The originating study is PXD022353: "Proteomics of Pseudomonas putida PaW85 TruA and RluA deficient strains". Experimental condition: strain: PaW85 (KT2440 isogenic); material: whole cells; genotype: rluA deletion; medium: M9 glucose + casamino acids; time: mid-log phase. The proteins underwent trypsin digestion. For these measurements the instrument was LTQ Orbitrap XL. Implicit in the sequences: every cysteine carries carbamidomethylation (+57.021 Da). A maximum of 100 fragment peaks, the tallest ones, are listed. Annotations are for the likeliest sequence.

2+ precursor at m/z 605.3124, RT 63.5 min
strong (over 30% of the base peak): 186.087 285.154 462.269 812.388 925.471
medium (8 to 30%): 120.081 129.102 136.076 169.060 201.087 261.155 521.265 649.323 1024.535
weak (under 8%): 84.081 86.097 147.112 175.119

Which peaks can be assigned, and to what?
175.119: y1+ +R | 521.265: y5+ | 649.323: y6+ +Q | 812.388: y7+ +Y | 925.471: y8+ +L | 1024.535: y9+ +V | 186.087: b2+ +GQ | 285.154: b3+ +V | 169.060: b2-NH3+ | 86.097: imm. L/I | 136.076: imm. Y

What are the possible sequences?
GQVLYQATSSR - 99%

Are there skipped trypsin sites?
No.

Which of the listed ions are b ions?
b2 and b3.